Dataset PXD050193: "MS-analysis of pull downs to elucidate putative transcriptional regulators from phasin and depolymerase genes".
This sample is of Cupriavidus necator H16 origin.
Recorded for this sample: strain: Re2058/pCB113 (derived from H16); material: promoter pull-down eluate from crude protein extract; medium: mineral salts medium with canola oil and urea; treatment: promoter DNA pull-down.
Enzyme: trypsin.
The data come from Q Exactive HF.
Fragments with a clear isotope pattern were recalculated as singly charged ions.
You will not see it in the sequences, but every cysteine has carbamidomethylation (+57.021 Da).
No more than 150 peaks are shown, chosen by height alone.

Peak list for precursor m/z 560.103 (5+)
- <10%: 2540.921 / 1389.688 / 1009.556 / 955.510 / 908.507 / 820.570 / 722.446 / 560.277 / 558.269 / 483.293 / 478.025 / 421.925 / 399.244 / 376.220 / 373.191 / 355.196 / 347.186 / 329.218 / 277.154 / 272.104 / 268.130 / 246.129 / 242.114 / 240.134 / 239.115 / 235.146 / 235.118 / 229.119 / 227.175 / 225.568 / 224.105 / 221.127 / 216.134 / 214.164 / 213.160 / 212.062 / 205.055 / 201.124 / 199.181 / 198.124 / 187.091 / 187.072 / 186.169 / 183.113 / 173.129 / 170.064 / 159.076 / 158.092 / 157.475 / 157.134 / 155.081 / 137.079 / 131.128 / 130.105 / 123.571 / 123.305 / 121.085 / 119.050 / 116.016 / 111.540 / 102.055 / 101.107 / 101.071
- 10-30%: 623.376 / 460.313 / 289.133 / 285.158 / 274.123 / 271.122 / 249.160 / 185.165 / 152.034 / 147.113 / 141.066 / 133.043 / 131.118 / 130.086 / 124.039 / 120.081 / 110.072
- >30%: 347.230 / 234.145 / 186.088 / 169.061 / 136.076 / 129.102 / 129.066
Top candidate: GQVLCKPGSIKPHTHFTGEVYILSK
Estimated probability: 0.90
Modified residues: only the fixed ones | Matched intensity: 83% | Bond coverage: 11 of 24 | Source protein: Elongation factor Tu (tuf1, Q0K5Z9) | Location: 292-316 | Organism: Cupriavidus necator | Order not shown by the fragments: G1-Q2, L4-C5, K6-F16, G18-E19
Ions assigned: imm(Q) (101.071) | imm(K) (101.107) | imm(E) (102.055) | imm(H) (110.072) | imm(F) (120.081) | imm(F) 13C (121.085) | y1-H2O (129.102) | y1-NH3 (130.086) | y1-H2O 13C (130.105) | imm(C(cam)) (133.043) | imm(Y) (136.076) | imm(Y) 13C (137.079) | int TG-H2O (141.066) | y1 (147.113) | int PG (155.081) | a2 (158.092) | int TG (159.076) | b2-NH3 (169.061) | b2-NH3 13C (170.064) | int SI-CO (173.129) | int SI-H2O (183.113) | int VL-CO (185.165) | b2 (186.088) | int VL-CO 13C (186.169) | int GE (187.072) | b2 13C (187.091) | int IL-CO (199.181) | int SI (201.124) | int VL (213.160) | int VL 13C (214.164) | y2-H2O (216.134) | int PGS-H2O (224.105) | int IL (227.175) | int EV (229.119) | y2 (234.145) | int PH (235.118) | y2 13C (235.146) | int HT (239.115) | int PGS (242.114) | int LC-CO (246.129) | int YI-CO (249.160) | b3-NH3 (268.130) | int LC (274.123) | int YI (277.154) | b3 (285.158) | int CK (289.133) | y3-H2O (329.218) | y3 (347.230) | int PGSI (355.196) | int VLC (373.191) | int VYI (376.220) | y4 (460.313) | int PGSIK (483.293) | b5 (558.269) | y5 (623.376) | y6 (722.446) | y8 (908.507) | y9 (1009.556)